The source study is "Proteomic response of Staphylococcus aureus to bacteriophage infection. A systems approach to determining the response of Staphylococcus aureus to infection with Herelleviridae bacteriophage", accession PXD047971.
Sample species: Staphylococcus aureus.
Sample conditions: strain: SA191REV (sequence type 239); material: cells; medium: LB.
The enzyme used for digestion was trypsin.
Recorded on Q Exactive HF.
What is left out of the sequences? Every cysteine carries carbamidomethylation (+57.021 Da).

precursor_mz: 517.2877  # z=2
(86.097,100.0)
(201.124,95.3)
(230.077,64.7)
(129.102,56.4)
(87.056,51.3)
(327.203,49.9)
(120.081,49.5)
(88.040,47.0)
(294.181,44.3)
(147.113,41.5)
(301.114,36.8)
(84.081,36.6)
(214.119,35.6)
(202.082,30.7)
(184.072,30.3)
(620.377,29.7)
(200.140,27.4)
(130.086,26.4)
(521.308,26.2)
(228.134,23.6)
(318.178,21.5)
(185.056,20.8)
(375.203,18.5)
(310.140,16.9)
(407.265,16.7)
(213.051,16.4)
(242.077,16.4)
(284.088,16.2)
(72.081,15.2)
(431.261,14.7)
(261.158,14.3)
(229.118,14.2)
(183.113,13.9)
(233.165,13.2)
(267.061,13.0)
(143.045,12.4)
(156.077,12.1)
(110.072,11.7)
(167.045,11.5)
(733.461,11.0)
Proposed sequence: NDALVNLFK [0.99]
Molecular formula: C47H76N12O14; Theoretical neutral mass: 1032.5604 Da; Precursor mass error: +0.4 ppm; Matched intensity: 74%; Stretches of unproven order: N1-D2
Fragment matches:
imm(V) 72.081
imm(K-NH3) 84.081
imm(L/I) 86.097
a1 87.056
imm(D) 88.040
imm(F) 120.081
y1-H2O 129.102
y1-NH3 130.086
y1 147.113
int. NL-CO 200.140
a2 202.082
b2-NH3 213.051
int. VN 214.119
int. NL 228.134
b2 230.077
y4++ 261.158
b3-NH3 284.088
y2 294.181
b3 301.114
int. LVN 327.203
int. NLF 375.203
y3 407.265
y4 521.308
y5 620.377
y6 733.461